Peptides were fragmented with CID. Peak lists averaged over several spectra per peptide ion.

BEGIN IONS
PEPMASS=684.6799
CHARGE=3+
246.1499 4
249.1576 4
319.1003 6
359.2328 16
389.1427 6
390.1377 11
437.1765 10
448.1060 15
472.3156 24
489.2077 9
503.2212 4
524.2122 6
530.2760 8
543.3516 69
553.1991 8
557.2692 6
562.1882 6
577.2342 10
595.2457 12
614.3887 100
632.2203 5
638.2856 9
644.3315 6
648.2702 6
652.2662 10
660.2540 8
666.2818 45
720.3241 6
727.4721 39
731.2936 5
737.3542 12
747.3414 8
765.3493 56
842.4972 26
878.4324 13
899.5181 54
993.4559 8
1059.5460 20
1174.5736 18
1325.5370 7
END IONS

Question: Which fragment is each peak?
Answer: 246.15: y2, 249.16: a2, 319.10: int(C(cam)SA), 359.23: y3, 389.14: int(LDC(cam)), 390.14: int(C(cam)SAA), 437.18: b3, 448.11: int(DC(cam)GD), 472.32: y4, 524.21: b4, 530.28: y10²⁺, 543.35: y5, 577.23: b5-H2O, 595.25: b5, 614.39: y6, 638.29: a6, 644.33: y12²⁺, 648.27: b6-H2O, 666.28: b6, 727.47: y7, 737.35: a7, 747.34: b7-H2O, 765.35: b7, 842.50: y8, 878.43: b8, 899.52: y9, 993.46: b9, 1059.55: y10, 1174.57: y11, 1325.54: b12

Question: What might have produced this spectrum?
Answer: YIC(cam)SAAVLDC(cam)GDLAALLAR [very high, 99%]

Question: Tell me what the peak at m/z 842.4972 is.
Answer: The identity of the m/z 842.4972 peak is y8: the last 8 residues (DLAALLAR), charge 1+.

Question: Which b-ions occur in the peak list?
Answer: b3, b4, b5, b6, b7, b8, b9 and b12.

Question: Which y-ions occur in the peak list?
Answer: y2, y3, y4, y5, y6, y7, y8, y9, y10, y11 and y12.

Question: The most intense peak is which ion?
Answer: m/z 614.3887 is assigned as y6, that is, the last 6 residues (AALLAR), charge 1+.